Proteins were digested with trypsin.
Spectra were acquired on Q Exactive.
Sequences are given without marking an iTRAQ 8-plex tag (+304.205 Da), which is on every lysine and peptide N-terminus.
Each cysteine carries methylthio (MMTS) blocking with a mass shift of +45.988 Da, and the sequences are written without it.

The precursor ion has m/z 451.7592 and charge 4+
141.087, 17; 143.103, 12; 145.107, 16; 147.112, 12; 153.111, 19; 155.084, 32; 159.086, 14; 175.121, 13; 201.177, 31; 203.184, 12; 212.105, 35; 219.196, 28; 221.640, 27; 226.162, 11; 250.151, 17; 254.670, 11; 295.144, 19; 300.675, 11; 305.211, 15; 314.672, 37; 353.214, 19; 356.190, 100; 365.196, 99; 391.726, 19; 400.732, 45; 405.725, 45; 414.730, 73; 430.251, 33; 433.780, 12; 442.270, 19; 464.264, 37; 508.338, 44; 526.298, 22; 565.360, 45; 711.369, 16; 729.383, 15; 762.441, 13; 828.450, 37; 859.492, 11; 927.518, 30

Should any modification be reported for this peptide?
None to report.

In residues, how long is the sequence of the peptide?
Residue count: 13.

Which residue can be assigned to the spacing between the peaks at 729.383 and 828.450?
Spacing 99.067 -> valine (V), residue mass 99.068.

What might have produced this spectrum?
{"HGETVVPGGTGGK": 0.99}

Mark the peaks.
mz,ion
226.162,y_1++
508.338,y_2
254.670,y_2++
565.360,y_3
442.270,b_1
221.640,b_1++
250.151,b_2++
314.672,b_3++
729.383,b_4
365.196,b_4++
828.450,b_5
414.730,b_5++
927.518,b_6
464.264,b_6++
353.214,y_5-H2O++
762.441,y_6-H2O
859.492,y_7-H2O
430.251,y_7-H2O++
711.369,b_4-H2O
356.190,b_4-H2O++
405.725,b_5-H2O++
305.211,whole tag